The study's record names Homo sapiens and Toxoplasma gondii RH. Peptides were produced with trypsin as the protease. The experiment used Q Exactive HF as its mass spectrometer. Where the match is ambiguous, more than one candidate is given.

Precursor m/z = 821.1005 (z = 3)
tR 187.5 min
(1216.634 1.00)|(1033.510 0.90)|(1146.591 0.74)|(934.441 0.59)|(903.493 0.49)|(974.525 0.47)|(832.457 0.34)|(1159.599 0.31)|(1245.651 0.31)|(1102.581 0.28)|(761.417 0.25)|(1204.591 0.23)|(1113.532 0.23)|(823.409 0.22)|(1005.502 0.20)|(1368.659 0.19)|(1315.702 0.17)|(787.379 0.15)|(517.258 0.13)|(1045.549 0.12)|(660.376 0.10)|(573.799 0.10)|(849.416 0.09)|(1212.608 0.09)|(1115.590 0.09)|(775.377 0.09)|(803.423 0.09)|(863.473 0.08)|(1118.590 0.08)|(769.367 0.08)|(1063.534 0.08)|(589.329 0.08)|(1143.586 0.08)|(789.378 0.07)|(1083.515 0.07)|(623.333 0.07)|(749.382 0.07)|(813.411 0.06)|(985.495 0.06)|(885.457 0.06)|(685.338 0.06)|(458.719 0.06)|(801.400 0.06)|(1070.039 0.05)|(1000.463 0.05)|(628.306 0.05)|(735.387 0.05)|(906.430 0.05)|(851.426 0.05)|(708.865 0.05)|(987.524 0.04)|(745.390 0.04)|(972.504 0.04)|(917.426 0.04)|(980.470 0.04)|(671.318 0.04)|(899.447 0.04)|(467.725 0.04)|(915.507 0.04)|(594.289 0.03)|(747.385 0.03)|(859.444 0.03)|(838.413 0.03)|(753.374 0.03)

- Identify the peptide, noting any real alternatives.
  RGQNTETFVLVGGGAAAATAAETLR
Confidence: 0.99

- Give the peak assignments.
  458.719,b8-H2O++
467.725,b8++
517.258,b9++
573.799,b10++
589.329,y5
623.333,b11++
660.376,y6
708.865,b14++
735.387,b15-H2O++
761.417,y7
769.367,b7-H2O
787.379,b7
832.457,y8
903.493,y9
917.426,b8-NH3
934.441,b8
972.504,b21++
974.525,y10
1033.510,b9
1045.549,y11
1102.581,y12
1115.590,y23-H2O++
1118.590,a10
1146.591,b10
1159.599,y13
1216.634,y14
1245.651,b11
1315.702,y15

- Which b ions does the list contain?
  b7, b8, b9, b10, b11, b14 and b21.

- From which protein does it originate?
  Pyridine nucleotide-disulfide oxidoreductase domain-containing protein (BN1205_040660, B6KNZ3, Toxoplasma gondii), residues 229 to 253.